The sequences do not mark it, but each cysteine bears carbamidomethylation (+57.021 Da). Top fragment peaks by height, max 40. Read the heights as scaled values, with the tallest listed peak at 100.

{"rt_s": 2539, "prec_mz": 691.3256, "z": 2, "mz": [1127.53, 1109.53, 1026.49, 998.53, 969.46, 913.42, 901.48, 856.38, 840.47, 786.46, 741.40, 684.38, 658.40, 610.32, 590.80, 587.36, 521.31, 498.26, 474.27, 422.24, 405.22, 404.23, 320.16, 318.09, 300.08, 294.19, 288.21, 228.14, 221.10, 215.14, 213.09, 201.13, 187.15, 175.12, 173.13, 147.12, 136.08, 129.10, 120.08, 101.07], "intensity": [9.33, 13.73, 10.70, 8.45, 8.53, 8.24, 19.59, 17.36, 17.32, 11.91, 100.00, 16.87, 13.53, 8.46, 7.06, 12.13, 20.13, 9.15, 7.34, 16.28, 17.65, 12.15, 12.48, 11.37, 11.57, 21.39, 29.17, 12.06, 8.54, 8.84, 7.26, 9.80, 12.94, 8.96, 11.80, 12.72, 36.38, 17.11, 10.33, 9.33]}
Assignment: DSDYDQALADIR - confident, 99%
Formula: C57H88N16O24; Calculated mass: 1380.6157 Da; Cleavages seen: 8 of 11; Protein: DNA mismatch repair protein Msh6 (MSH6, P52701); Protein positions: 934-945; Species: Homo sapiens; Measured neutral mass: 1380.637 Da; Specificity: one end was not made by the enzyme
Assignments:
  136.08 immonium Y
  288.21 y2
  901.48 y8
  658.40 y6
  587.36 y5
  786.46 y7
  300.08 b3-H2O
  318.09 b3
  101.07 immonium Q
  175.12 y1
  474.27 y4

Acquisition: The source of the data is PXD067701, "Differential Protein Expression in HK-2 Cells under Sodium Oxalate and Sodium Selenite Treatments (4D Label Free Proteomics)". The material is from Homo sapiens. Digestion was done with trypsin. The measurements used Q Exactive as the mass spectrometer and HCD for fragmentation.